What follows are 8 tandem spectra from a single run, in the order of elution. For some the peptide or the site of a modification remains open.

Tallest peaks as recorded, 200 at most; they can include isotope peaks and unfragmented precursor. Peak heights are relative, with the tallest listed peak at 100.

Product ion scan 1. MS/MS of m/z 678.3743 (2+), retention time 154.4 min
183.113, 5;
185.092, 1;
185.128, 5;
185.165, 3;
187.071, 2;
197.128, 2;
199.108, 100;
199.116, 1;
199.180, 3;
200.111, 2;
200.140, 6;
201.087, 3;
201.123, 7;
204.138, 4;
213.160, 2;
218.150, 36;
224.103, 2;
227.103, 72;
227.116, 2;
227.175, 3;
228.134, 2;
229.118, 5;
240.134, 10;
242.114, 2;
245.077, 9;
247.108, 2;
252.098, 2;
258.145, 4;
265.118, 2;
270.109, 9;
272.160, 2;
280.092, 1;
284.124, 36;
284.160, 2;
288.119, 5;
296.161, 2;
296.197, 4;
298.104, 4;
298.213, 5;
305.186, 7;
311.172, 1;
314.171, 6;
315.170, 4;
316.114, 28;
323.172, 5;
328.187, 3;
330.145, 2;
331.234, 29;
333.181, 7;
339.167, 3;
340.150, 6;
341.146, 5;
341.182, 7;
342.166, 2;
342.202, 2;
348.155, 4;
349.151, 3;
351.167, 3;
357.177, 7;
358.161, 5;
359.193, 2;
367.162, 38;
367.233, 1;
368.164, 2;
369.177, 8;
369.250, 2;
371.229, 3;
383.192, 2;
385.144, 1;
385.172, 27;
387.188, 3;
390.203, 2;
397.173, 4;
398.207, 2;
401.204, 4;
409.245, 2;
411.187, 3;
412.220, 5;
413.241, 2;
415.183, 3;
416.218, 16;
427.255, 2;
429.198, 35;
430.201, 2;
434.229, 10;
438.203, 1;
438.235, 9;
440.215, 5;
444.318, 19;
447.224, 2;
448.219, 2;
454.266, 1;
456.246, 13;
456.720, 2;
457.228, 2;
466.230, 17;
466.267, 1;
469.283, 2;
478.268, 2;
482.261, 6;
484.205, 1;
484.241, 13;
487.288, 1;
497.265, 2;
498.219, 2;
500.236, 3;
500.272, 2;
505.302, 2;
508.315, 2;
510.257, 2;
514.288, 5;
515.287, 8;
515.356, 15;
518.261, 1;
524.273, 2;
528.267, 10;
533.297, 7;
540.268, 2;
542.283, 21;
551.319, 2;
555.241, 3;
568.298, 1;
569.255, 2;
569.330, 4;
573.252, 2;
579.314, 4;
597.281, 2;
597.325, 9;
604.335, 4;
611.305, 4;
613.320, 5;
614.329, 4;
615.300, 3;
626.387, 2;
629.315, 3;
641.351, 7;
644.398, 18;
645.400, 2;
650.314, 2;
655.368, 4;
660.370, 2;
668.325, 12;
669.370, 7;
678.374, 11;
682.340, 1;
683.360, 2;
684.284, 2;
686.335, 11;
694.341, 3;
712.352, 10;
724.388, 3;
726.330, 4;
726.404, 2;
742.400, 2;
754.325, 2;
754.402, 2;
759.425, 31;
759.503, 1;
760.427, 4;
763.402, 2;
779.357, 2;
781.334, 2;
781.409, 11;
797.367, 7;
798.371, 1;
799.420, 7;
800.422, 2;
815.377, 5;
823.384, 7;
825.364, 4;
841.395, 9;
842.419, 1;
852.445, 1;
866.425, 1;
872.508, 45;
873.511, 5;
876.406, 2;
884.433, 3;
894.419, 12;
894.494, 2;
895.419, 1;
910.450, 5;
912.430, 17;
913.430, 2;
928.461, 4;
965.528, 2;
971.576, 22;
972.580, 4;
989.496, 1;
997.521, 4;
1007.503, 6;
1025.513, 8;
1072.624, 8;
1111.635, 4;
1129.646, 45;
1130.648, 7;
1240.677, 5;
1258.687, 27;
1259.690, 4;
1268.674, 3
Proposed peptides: {"PEGTVIDEALLAK": 0.99}
Mods: none
Formula: C60H102N14O21
Fragment ions: 199.108 a2, 227.103 b2, 872.508 y8, 1129.646 y11, 367.162 b4-H2O, 218.150 y2, 284.124 b3, 429.198 int(IDEA), 759.425 y7, 331.234 y3, 316.114 int(DEA), 1258.687 y12, 385.172 b4, 971.576 y9, 444.318 y4, 644.398 y6, 912.430 b9, 466.230 b5-H2O, 515.356 y5, 484.241 b5, 456.246 a5, 894.419 b9-H2O, 678.374 precursor++, 240.134 int(GTV-H2O), 712.352 b7, 841.395 b8, 597.325 b6, 245.077 int(DE), 270.109 int(EGT-H2O), 1025.513 b10, 1072.624 y10, 201.123 y2-NH3, 1130.648 y11 isotope, 669.370 precursor-H2O++, 823.384 b8-H2O, 357.177 a4, 340.150 int(IDE-H2O), 1007.503 b10-H2O, 200.140 y2-H2O, 314.171 int(EAL), 873.511 y8 isotope, 298.213 int(ALL), 185.128 int(AL), 1240.677 y12-H2O, 229.118 int(ID), 358.161 int(IDE), 288.119 int(EGT), 1111.635 y11-H2O, 258.145 int(GTV), 579.314 b6-H2O, 298.104 int(DEA-H2O), 569.330 a6, 1259.690 y12 isotope, 997.521 a10, 760.427 y7 isotope, 972.580 y9 isotope, 694.341 b7-H2O, 387.188 int(EGTV), 884.433 a9, 371.229 int(GTVI), 201.087 int(EA), 227.175 int(LL), 185.165 int(VI-CO), 199.180 int(LL-CO), 328.187 int(VID), 742.400 y7-NH3, 427.255 int(EALL), 369.250 int(ALLA), 187.071 int(EG), 913.430 b9 isotope, 200.111 a2 isotope, 626.387 y6-H2O, 213.160 int(VI), 430.201 int(IDEA) isotope, 645.400 y6 isotope, 457.228 int(VIDE), 296.161 int(EAL-H2O), 368.164 b4-H2O isotope, 895.419 b9-H2O isotope

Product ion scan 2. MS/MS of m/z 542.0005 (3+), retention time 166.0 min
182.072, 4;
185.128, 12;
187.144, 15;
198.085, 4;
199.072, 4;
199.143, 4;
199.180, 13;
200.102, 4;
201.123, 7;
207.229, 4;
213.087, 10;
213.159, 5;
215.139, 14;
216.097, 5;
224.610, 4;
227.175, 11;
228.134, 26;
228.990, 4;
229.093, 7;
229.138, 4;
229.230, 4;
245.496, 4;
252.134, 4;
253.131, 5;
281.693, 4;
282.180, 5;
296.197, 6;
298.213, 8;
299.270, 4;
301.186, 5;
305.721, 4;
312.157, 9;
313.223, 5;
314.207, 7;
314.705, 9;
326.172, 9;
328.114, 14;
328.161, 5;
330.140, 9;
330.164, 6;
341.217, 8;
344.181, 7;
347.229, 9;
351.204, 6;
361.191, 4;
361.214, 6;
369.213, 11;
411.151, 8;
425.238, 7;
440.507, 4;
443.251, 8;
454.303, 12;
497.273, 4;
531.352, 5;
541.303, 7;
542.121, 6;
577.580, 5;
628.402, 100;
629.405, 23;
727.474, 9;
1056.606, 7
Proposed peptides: {"GVALLLTNNVPALSLK isolated at M+1": 0.99}
Mods: none
Formula: C74H131N19O21
Fragment ions: 628.402 y6, 228.134 b3, 629.405 y6 isotope, 454.303 b5, 369.213 int(PALS), 347.229 y3, 314.705 y6++, 727.474 y7, 330.140 int(TNN), 341.217 b4, 298.213 int(ALL), 1056.606 y10, 314.207 int(LSL), 296.197 int(LSL-H2O), 313.223 a4, 328.161 int(NNV), 282.180 int(PAL), 531.352 y5, 229.138 b3 isotope

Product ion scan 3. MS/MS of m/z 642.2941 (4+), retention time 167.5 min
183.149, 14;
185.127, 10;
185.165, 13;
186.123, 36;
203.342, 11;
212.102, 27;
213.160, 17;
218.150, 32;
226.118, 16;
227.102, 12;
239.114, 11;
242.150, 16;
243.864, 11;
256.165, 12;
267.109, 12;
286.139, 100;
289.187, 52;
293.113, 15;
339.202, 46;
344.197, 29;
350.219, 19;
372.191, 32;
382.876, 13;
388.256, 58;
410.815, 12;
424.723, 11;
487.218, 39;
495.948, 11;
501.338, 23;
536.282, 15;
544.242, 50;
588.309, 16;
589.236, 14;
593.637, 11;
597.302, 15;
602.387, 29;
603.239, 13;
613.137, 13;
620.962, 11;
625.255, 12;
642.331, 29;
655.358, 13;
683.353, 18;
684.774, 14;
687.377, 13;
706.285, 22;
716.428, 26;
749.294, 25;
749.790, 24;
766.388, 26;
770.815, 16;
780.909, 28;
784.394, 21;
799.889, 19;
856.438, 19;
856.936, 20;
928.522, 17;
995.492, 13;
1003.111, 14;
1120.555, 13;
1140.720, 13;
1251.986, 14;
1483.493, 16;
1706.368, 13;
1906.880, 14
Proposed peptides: {"IVHEGFTPNEAYEYFNTLVAAK, carrying an iron(III) ion in place of three protons (+52.911 Da) at an undetermined site": 0.90}
Fragment ions: 388.256 y4, 289.187 y3, 218.150 y2, 602.387 y6, 716.428 y7, 766.388 b7-H2O, 501.338 y5, 706.285 b12++, 784.394 b7, 350.219 b3, 683.353 b6, 213.160 b2, 242.150 int(VAA), 536.282 b5, 589.236 b10++, 185.165 a2, 655.358 a6, 995.492 b9

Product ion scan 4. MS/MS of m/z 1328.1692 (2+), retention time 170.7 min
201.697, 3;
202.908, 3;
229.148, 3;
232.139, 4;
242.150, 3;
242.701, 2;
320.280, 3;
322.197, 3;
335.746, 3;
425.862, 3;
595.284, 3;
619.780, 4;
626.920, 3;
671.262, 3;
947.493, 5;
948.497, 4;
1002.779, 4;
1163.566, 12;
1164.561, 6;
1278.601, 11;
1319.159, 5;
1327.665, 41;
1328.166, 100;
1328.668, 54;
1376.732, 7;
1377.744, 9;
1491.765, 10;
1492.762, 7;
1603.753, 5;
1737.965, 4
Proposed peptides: {"ALGVYPFFRPIDDSEGPVVSFEGR isolated at M+1": 0.90}
Mods: none
Formula: C123H180N30O36
Fragment ions: 1328.166 precursor++ isotope, 1328.668 precursor++ 2nd isotope, 1327.665 precursor++, 1163.566 y11, 1278.601 y12, 1491.765 b13, 1377.744 b12 isotope, 1492.762 b13 isotope, 1376.732 b12, 1164.561 y11 isotope, 1603.753 y15, 947.493 y9, 1319.159 precursor-NH3++, 948.497 y9 isotope, 232.139 y2, 595.284 y5, 242.150 b3

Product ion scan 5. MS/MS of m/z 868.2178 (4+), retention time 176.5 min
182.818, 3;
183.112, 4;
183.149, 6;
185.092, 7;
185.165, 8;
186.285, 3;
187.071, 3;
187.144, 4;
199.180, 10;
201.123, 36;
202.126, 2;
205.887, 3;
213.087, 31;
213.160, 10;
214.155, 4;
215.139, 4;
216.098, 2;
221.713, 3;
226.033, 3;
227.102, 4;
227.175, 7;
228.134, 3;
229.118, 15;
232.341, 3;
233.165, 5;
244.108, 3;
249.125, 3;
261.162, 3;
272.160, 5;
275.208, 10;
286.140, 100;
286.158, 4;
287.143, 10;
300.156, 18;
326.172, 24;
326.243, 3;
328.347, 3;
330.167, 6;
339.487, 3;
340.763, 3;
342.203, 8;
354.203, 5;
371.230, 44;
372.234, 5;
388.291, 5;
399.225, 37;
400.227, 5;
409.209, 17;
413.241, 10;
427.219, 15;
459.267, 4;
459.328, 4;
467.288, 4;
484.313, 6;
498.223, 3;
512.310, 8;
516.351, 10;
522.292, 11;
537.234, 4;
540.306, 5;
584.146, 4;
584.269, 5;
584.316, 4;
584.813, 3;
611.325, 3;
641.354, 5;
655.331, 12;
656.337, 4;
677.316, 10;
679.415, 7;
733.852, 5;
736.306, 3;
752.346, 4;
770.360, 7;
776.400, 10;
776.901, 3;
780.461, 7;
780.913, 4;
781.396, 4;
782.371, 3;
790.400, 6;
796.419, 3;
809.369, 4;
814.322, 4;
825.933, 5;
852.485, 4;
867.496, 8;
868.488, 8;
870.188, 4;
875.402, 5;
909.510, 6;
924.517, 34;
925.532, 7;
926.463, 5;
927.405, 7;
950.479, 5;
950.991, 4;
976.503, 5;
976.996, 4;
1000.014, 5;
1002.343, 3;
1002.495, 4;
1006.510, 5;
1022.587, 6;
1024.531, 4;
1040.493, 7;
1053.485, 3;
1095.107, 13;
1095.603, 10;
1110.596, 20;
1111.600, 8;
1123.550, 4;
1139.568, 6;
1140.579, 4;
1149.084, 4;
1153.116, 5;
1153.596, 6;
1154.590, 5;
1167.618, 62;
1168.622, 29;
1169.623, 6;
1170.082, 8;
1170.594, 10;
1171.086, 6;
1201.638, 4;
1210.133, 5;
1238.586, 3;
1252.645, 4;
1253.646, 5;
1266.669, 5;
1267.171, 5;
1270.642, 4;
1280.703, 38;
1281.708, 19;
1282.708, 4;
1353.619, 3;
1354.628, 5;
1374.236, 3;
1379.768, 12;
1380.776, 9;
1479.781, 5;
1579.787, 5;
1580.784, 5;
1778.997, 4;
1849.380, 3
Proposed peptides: {"VADIIPDLTIDN(+0.98)GPEKGDLLVLGWGSTYGAIKK": 0.95}
Mods: deamidation on N12
Formula: C158H253N37O50
Fragment ions: 286.140 b3, 1167.618 y11, 371.230 a4, 1280.703 y12, 399.225 b4, 201.123 int(DI-CO), 924.517 y9, 213.087 int(PD), 1168.622 y11 isotope, 326.172 int(IPD), 1110.596 y10, 1281.708 y12 isotope, 300.156 int(ADI), 427.219 int(PDLT), 229.118 int(DI), 1095.107 y21++, 655.331 int(PDLTID), 1379.768 y13, 213.160 int(LV), 287.143 b3 isotope, 275.208 y2, 413.241 int(ADII), 199.180 int(II-CO), 516.351 y5, 1095.603 y21++ isotope, 1380.776 y13 isotope, 342.203 int(DII), 1111.600 y10 isotope, 512.310 b5, 185.165 int(LV-CO), 227.175 int(II), 185.092 int(PD-CO), 780.461 y7, 679.415 y6, 1169.623 y11 2nd isotope, 484.313 a5, 330.167 int(DLT), 372.234 a4 isotope, 540.306 int(PDLTI), 1266.669 y24++, 400.227 b4 isotope, 388.291 y3, 1479.781 y28++, 1210.133 y23++, 1267.171 y24++ isotope, 227.102 int(PE), 187.144 int(LT-CO), 215.139 int(LT), 584.316 y11++, 1282.708 y12 2nd isotope, 656.337 int(PDLTID) isotope, 459.328 y4, 584.813 y11++ isotope, 326.243 int(LLV), 244.108 int(GW), 187.071 int(AD), 202.126 int(DI-CO) isotope

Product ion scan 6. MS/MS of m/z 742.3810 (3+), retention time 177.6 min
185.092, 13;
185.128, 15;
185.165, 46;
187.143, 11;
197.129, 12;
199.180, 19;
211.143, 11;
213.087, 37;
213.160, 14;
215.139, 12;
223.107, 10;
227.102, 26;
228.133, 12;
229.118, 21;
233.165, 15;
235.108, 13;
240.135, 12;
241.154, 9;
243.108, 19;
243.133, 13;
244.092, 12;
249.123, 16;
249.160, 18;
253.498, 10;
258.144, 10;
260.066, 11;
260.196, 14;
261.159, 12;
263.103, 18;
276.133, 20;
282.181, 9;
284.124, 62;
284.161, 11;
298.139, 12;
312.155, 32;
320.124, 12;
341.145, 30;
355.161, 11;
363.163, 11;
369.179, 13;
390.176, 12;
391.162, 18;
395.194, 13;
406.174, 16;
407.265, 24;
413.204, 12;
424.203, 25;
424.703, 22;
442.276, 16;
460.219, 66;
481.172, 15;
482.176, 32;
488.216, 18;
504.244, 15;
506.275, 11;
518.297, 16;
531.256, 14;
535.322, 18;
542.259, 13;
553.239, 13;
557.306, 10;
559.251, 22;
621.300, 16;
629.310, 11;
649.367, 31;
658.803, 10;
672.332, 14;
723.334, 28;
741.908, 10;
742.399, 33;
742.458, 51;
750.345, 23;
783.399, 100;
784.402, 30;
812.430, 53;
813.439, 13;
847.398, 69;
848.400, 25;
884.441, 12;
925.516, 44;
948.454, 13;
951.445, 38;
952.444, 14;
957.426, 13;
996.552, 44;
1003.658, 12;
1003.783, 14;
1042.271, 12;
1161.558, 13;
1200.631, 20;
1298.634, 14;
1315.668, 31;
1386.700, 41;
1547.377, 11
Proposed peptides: {"LVPDVTFYLDLTPEDALM(+15.99)R isolated at M+1": 0.90}
Mods: oxidation on M18
Formula: C101H158N22O32S
Fragment ions: 783.399 y7-CH4SO, 847.398 y7, 185.165 a2, 784.402 y7-CH4SO isotope, 848.400 y7 isotope, 424.203 y7++, 750.345 y6, 424.703 y7++ isotope, 442.276 y4-CH4SO, 621.300 y5, 213.160 b2, 948.454 y8, 506.275 y4, 557.306 y5-CH4SO

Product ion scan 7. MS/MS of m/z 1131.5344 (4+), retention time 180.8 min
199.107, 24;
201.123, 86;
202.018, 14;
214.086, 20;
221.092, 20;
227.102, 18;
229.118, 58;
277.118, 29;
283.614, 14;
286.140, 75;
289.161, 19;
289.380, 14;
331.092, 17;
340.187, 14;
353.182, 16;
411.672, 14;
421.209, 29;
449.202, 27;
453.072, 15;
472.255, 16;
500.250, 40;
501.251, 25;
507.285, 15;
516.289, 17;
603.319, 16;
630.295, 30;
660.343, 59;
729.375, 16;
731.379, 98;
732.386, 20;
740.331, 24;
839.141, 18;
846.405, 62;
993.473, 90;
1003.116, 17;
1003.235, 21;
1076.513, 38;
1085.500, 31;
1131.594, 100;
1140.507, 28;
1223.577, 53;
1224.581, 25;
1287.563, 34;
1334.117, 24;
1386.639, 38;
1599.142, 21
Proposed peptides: {"DIGYYDITPEISLNYVPN(+0.98)RENELYSLYFM(+15.99)FDAGSNLNR": 0.35, "DIGYYDITPEISLNYVPNRENELYSLYFM(+15.99)FDAGSNLNR isolated at M+1": 0.30, "DIGYYDITPEISLNYVPNREN(+0.98)ELYSLYFM(+15.99)FDAGSNLNR": 0.20}
A deamidated peptide is hard to tell from a heavier isotope of the unmodified one.
Fragment ions (top candidate): 731.379 y7, 993.473 y9, 201.123 a2, 286.140 b3, 846.405 y8, 660.343 y6, 229.118 b2, 1223.577 y11-CH4SO, 1076.513 y10-CH4SO, 1386.639 y12-CH4SO, 1085.500 y18++, 421.209 a4, 1140.507 y10, 449.202 b4, 1224.581 y11-CH4SO isotope, 1334.117 y22++, 199.107 int(TP), 221.092 int(GY), 732.386 y7 isotope, 289.161 y2, 227.102 int(PE), 516.289 y4, 603.319 y5, 340.187 int(PEI)

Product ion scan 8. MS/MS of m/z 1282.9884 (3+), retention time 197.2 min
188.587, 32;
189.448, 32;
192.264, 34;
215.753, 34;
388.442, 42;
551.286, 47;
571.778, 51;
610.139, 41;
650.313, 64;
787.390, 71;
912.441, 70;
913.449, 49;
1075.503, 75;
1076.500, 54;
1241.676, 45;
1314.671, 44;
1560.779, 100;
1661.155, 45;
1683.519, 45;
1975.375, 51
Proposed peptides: {"EMAGVNAVLDAAALTYVAAAAQAIMQLLYYVMVMNR isolated at M+1": 0.60}
Fragment ions: 1560.779 y12, 1075.503 y8, 912.441 y7, 650.313 y5, 1076.500 y8 isotope, 913.449 y7 isotope

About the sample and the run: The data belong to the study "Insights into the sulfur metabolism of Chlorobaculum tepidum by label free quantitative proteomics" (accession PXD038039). Sampled organism(s): Chlorobaculum tepidum TLS. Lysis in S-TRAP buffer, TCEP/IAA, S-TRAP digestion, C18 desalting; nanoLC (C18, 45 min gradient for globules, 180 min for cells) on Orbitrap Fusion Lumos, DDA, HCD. Conditions of this sample: material: whole cell lysate; time: 40 hours post incubation. Proteins were subjected to digestion with trypsin. The technique used to fragment the peptides was HCD.